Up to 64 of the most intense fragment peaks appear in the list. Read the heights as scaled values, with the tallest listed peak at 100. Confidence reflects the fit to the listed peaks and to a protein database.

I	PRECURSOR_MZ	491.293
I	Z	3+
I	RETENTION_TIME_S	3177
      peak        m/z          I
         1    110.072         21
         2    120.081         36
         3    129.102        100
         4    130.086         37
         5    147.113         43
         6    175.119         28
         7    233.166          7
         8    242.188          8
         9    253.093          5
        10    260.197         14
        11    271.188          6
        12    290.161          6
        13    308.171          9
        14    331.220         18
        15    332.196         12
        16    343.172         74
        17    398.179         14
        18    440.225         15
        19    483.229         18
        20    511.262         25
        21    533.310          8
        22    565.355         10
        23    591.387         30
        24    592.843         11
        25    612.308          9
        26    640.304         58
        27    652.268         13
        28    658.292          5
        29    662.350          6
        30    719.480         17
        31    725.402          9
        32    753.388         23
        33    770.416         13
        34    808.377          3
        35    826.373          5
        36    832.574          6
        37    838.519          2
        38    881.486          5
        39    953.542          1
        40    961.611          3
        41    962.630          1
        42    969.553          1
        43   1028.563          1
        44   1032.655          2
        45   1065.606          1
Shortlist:
1. RADPAELKAIFLK (prob. 0.99)
PTMs: none | Calculated monoisotopic mass: 1470.8558 Da | Cleavages seen: 9 of 12 | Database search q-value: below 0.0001 | Protein: Electrogenic aspartate/glutamate antiporter SLC25A13, mitochondrial (Slc25a13, Q9QXX4) | Position in protein: 11-23 | Organism: Mus musculus | Residues whose order the peaks leave open: R1-D3, A9-I10
Ion assignments: y1-H2O at 129.10 | b3 at 343.17 | b6 at 640.30 | y1 at 147.11 | y1-NH3 at 130.09 | F immonium at 120.08 | y5 at 591.39 | b5 at 511.26 | b7 at 753.39 | y6 at 719.48 | b4 at 440.23 | y2 at 260.20 | AIF internal at 332.20 | y10++ at 565.36 | a6 at 612.31 | b10++ at 533.31 | y2-H2O at 242.19 | y7 at 832.57 | b8 at 881.49 | y8 at 961.61 | y9 at 1032.66 | b10 at 1065.61

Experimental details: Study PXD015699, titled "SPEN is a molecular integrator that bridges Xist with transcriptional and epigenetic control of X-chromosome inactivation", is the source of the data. Species sampled: Mus musculus. Enzymatic digestion was performed using trypsin. Acquisition details: instrument Q Exactive HF-X, fragmentation HCD.